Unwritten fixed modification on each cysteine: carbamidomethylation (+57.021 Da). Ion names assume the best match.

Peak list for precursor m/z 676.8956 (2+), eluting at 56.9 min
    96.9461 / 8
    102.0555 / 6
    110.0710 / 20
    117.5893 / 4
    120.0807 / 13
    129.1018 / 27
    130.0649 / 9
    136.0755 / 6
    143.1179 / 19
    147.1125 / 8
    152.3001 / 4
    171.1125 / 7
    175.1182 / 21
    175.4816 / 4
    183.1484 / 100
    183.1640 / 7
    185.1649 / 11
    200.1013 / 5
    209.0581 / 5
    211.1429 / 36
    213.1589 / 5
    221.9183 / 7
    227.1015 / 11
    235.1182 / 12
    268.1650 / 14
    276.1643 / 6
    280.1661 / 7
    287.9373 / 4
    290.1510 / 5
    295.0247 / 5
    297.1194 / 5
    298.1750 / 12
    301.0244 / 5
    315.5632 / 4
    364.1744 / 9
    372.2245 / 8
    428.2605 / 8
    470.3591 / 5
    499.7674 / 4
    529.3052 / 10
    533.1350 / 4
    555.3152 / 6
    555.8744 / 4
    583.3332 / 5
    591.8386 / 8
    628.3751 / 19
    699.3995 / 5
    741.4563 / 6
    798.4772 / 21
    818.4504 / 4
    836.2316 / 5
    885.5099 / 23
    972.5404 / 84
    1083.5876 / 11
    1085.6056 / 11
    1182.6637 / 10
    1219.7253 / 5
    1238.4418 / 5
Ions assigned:
972.5404  y(10)
885.5099  y(9)
175.1182  y(1)
798.4772  y(8)
628.3751  y(6)
143.1179  a(2)
268.1650  b(3)
298.1750  internal PIS
529.3052  y(5)
1182.6637  y(12)
591.8386  y(12)++
428.2605  y(4)
280.1661  internal PIS-H2O
171.1125  b(2)
741.4563  y(7)
555.3152  b(6)
583.3332  y(12)-NH3++
Best candidate: GIPISSGIVTGPVR, near certain, 99%
Monoisotopic mass: 1351.7823 Da
Cleavages seen: 10 of 13
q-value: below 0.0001
Source protein: Phosphoenolpyruvate synthase (ppsA, A0A0K2G7D9)
Position in protein: 771-784
Residues whose order the peaks leave open: G1-I2, G11-V13

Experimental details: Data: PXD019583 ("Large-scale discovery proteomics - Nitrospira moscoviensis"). The sample analysed here came from Nitrospira moscoviensis. Sample conditions: run type: fraction series; strain: M-1; genome: NZ_CP011801.1; material: cells; medium: NOB mineral salts medium with nitrite; setting: membrane bioreactor, steady state; extract: soluble protein fraction, high pH reversed-phase fractionated; fraction: high pH fraction 6. The protein sample was treated with trypsin for digestion. Spectra from Q Exactive.